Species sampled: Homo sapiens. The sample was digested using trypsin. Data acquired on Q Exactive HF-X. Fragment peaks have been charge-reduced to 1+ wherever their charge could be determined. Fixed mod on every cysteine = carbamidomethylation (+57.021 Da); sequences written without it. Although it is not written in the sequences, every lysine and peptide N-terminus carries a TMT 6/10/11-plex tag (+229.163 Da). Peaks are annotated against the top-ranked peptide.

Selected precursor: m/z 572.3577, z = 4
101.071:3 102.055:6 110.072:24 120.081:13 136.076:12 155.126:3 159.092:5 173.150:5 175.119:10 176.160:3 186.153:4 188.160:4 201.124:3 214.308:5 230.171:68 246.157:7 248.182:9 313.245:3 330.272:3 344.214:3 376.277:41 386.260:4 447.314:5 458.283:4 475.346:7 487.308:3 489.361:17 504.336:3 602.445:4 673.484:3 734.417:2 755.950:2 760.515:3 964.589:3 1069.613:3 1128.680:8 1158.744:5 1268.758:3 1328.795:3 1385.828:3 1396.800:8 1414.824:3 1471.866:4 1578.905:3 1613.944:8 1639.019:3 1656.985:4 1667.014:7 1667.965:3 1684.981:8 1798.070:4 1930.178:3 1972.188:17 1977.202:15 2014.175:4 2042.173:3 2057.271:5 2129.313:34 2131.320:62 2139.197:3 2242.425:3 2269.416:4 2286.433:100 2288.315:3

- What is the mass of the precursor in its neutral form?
  Applying (m/z − 1.00728) × 4 yields 2285.402 Da.

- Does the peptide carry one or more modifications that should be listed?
  Nope.

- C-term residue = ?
  K (lysine).

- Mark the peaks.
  {"y(1)": 376.28, "y(2)": 489.36, "y(3)": 602.45, "y(4)": 673.48, "y(5)": 760.52, "y(8)": 1158.74, "b(1)": 344.21, "b(6)": 1128.68, "b(10)": 1613.94, "b(11)": 1684.98, "b(12)": 1798.07, "b(8)-NH3": 1396.80, "b(11)-NH3": 1667.97, "a(11)": 1656.99, "p": 2286.43, "immonium Q": 101.07, "immonium E": 102.06, "cleaved tag": 230.17}

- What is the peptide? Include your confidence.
  NAQKIDREISAILK
How sure: 99%

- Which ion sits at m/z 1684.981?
  m/z 1684.981 is identified as b(11), representing the first 11 residues (NAQKIDREISA), charge 1+.

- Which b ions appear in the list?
  b1, b6, b10, b11 and b12.